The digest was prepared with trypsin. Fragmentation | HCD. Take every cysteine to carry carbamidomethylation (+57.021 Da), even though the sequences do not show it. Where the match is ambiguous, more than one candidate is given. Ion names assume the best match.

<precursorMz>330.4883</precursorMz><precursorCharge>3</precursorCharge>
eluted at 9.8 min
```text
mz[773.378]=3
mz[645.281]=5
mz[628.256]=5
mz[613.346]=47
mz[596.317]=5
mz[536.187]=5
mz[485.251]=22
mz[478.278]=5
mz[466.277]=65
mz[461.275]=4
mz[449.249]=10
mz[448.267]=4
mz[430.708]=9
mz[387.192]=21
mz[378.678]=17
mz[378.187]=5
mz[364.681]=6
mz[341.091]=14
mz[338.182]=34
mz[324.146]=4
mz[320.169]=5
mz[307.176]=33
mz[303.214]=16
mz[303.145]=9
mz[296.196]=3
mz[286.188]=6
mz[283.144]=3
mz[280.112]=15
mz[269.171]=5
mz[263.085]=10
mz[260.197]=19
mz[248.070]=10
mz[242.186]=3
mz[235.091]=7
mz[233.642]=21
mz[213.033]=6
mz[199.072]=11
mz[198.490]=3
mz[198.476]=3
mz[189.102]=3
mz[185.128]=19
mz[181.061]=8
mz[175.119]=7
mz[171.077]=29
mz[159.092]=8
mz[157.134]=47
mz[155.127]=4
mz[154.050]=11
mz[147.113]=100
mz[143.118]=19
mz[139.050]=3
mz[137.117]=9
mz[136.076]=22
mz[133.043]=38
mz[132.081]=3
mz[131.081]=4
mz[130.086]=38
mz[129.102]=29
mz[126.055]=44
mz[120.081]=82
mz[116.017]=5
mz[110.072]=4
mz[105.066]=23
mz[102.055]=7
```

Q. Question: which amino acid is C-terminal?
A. It is lysine (K).

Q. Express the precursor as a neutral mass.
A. From (m/z − 1.00728) × 3 we get 988.443 Da.

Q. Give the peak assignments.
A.
a1: 102.06
immonium F: 120.08
y1-H2O: 129.10
y1-NH3: 130.09
immonium C(cam): 133.04
immonium Y: 136.08
y1: 147.11
b2-H2O: 199.07
y3 2+: 233.64
int(SC): 248.07
y2-NH3: 286.19
y2: 303.21
y4 2+: 307.18
y5-NH3 2+: 378.68
y5 2+: 387.19
y6 2+: 430.71
y3-H2O: 448.27
y3-NH3: 449.25
y3: 466.28
y4-NH3: 596.32
y4: 613.35
y5: 773.38

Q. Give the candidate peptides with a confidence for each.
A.
1. ESCFYRK (99%)